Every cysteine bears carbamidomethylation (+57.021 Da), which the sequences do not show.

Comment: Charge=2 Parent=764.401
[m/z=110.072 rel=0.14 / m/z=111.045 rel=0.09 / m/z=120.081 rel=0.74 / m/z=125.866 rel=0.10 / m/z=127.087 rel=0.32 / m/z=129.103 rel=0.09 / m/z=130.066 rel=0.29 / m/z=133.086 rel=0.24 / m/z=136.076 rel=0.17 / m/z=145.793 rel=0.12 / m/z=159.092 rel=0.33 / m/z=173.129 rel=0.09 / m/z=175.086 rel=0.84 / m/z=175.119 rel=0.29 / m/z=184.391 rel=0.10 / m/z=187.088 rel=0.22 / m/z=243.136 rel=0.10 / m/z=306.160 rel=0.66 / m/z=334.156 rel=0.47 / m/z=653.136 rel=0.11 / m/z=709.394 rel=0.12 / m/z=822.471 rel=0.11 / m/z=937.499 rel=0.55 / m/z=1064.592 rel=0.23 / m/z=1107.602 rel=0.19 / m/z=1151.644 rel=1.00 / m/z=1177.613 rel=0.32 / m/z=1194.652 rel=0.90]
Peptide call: FWSGIDLSK[Carbamyl]LYR
Conf.: 85%
Formula: C72H106N18O19 | Theoretical neutral mass: 1526.7882 Da | Share of listed intensity explained: 54% | Cleavages seen: 6 of 11 | Source protein: Tol-Pal system protein TolQ (tolQ, P50598) | Organism: Pseudomonas aeruginosa | Observed mass: 1526.787 Da
Marked peaks: 120.081 imm F, 136.076 imm Y, 159.092 imm W, 175.119 y1+, 306.160 a2+, 334.156 b2+, 709.394 y5+, 822.471 y6+, 937.499 y7+, 1107.602 y9+, 1177.613 y10-NH3+, 1194.652 y10+

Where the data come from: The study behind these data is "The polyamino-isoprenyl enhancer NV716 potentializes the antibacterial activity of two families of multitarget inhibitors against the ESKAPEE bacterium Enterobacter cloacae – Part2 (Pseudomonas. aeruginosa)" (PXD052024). Sample origin: Pseudomonas aeruginosa BWHPSA046. Recorded for this sample: strain: PAO1; material: total cell lysate; extract: streptavidin enrichment of desthiobiotin-clicked proteins. Protein digestion was performed with trypsin. The instrument used was Q Exactive Plus. Where isotope peaks gave a fragment's charge, it was converted to its singly charged m/z.